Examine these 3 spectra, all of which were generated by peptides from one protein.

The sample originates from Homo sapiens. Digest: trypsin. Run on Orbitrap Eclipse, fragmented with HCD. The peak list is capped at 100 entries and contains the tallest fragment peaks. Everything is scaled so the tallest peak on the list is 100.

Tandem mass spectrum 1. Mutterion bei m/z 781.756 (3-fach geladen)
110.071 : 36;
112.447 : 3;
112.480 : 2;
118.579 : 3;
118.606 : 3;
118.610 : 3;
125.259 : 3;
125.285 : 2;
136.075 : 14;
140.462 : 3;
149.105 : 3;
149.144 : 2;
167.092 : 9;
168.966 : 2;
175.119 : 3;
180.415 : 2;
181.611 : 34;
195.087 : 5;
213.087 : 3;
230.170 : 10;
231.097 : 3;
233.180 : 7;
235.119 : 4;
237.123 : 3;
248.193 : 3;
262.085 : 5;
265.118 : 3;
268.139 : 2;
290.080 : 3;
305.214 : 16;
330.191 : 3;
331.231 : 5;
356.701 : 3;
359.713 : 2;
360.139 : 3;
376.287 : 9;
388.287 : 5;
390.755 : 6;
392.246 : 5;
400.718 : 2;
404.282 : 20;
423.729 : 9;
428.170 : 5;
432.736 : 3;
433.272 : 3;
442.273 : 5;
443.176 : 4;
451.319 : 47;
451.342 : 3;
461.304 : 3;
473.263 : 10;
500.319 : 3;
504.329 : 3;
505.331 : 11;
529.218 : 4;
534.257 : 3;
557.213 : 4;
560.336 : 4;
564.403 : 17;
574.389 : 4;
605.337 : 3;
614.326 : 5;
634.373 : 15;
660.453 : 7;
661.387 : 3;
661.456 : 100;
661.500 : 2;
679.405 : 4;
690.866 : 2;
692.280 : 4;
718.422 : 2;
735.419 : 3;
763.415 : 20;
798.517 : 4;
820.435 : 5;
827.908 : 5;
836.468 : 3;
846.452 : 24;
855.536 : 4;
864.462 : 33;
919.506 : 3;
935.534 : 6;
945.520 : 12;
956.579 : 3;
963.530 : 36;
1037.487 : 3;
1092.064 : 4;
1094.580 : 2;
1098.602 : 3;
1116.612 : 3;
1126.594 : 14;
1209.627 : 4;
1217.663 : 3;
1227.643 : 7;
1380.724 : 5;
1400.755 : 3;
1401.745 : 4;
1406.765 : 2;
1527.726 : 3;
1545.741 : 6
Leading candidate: [TMTpro]-VTEETVYTC[Carbamidomethyl]TGHPLK[TMTpro]
Posterior probability: 0.99
Assigned peaks:
- 451.319: y1
- 564.403: y2
- 661.456: y3
- 331.231: y3++
- 798.517: y4
- 855.536: y5
- 956.579: y6
- 1116.612: y7
- 1217.663: y8
- 1380.724: y9
- 690.866: y9++
- 404.282: b1
- 505.331: b2
- 634.373: b3
- 763.415: b4
- 864.462: b5
- 963.530: b6
- 1126.594: b7
- 1227.643: b8
- 1545.741: b11
- 1098.602: y7-H2O
- 846.452: b5-H2O
- 945.520: b6-H2O
- 1209.627: b8-H2O
- 1527.726: b11-H2O
- 376.287: a1
- 735.419: a4
- 836.468: a5
- 935.534: a6
- 167.092: internal GH-CO
- 195.087: internal GH
- 213.087: internal TE-H2O
- 231.097: internal TE
- 235.119: internal HP
- 237.123: internal YT-CO
- 262.085: internal TC[Carbamidomethyl]
- 265.118: internal YT
- 360.139: internal TEE
- 110.071: Imm-H
- 136.075: Imm-Y
- 305.214: tag ion

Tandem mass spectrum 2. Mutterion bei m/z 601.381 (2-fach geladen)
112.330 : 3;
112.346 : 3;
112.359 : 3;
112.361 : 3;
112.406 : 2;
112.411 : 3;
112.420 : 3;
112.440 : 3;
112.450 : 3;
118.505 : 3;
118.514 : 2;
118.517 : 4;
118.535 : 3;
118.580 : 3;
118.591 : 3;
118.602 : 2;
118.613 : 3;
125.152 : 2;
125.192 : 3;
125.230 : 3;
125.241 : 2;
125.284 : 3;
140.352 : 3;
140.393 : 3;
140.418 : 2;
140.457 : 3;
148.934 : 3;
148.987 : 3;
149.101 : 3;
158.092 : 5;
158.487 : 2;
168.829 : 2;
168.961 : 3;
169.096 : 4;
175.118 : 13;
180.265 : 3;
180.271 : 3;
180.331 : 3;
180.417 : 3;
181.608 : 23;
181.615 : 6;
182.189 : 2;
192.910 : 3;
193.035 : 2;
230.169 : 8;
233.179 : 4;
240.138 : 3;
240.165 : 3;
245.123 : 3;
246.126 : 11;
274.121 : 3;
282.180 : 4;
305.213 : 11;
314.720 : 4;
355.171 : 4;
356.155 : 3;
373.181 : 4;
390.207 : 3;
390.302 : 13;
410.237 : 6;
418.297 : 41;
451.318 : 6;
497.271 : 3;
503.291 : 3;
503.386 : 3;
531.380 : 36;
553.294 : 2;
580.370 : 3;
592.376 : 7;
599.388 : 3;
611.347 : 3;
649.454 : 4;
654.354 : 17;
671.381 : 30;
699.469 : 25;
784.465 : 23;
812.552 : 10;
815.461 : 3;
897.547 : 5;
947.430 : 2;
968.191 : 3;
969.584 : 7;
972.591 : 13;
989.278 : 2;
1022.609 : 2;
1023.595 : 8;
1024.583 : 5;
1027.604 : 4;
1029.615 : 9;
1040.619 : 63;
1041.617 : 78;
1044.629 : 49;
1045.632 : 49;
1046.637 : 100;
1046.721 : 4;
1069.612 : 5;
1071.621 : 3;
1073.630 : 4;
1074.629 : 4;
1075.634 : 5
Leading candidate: [TMTpro]-IIPALQSR
Posterior probability: 0.95
Assigned peaks:
- 175.118: y1
- 390.207: y3
- 503.291: y4
- 671.381: y6
- 784.465: y7
- 418.297: b1
- 531.380: b2
- 699.469: b4
- 812.552: b5
- 158.092: y1-NH3
- 245.123: y2-NH3
- 373.181: y3-NH3
- 654.354: y6-NH3
- 390.302: a1
- 503.386: a2
- 592.376: p-H2O++
- 282.180: internal IPA
- 410.237: internal PALQ
- 497.271: internal PALQS
- 305.213: tag ion

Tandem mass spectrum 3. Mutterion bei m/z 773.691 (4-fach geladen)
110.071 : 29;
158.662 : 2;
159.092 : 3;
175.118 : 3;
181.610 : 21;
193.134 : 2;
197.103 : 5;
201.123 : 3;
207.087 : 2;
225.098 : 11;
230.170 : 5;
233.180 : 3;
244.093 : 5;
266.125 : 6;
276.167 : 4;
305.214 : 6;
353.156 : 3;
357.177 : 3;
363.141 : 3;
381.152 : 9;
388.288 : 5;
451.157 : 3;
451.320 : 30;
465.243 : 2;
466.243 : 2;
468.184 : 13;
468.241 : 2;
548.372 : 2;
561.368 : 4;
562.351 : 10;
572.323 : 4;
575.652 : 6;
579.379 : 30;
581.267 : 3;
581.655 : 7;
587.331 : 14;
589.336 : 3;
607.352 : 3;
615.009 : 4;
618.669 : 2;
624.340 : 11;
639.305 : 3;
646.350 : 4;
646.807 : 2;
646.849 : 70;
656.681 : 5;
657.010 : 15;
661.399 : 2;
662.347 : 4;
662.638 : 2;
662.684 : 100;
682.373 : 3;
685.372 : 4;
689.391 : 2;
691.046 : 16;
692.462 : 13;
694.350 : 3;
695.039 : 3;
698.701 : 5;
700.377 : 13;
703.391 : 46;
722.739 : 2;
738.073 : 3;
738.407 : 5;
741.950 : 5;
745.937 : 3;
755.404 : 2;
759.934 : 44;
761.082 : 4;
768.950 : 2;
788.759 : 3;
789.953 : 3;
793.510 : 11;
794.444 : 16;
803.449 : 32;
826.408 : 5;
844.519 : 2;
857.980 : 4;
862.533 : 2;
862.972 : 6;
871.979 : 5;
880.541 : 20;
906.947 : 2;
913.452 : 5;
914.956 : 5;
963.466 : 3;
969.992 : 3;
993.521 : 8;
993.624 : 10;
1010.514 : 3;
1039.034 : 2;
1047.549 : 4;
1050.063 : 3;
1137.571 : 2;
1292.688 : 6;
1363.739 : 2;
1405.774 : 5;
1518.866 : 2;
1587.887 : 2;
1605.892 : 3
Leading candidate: [TMTpro]-YRPQTLNDLISHQDILSTIQK[TMTpro]
Posterior probability: 0.99
Assigned peaks:
- 451.320: y1
- 579.379: y2
- 692.462: y3
- 793.510: y4
- 880.541: y5
- 993.624: y6
- 589.336: b7++
- 1292.688: b8
- 646.849: b8++
- 1405.774: b9
- 703.391: b9++
- 1518.866: b10
- 759.934: b10++
- 1605.892: b11
- 803.449: b11++
- 871.979: b12++
- 581.655: b12+++
- 624.340: b13+++
- 993.521: b14++
- 662.684: b14+++
- 1050.063: b15++
- 700.377: b15+++
- 738.073: b16+++
- 561.368: y2-H2O
- 562.351: y2-NH3
- 862.533: y5-H2O
- 607.352: b2-NH3
- 1587.887: b11-H2O
- 794.444: b11-H2O++
- 862.972: b12-H2O++
- 197.103: internal SH-CO
- 201.123: internal IS
- 207.087: internal SH-H2O
- 225.098: internal SH
- 244.093: internal QD
- 266.125: internal HQ
- 353.156: internal SHQ
- 357.177: internal QDI
- 381.152: internal HQD
- 466.243: internal ISHQ
- 468.184: internal SHQD
- 110.071: Imm-H
- 305.214: tag ion
- 738.407: b16+++ isotope

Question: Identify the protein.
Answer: Replication factor C subunit 5 (RFC5, P40937).

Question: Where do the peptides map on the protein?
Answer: YRPQTLNDLISHQDILSTIQK (26-46), IIPALQSR (161-168), VTEETVYTCTGHPLK (230-244).

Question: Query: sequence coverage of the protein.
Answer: Coverage 13% (44/340 residues).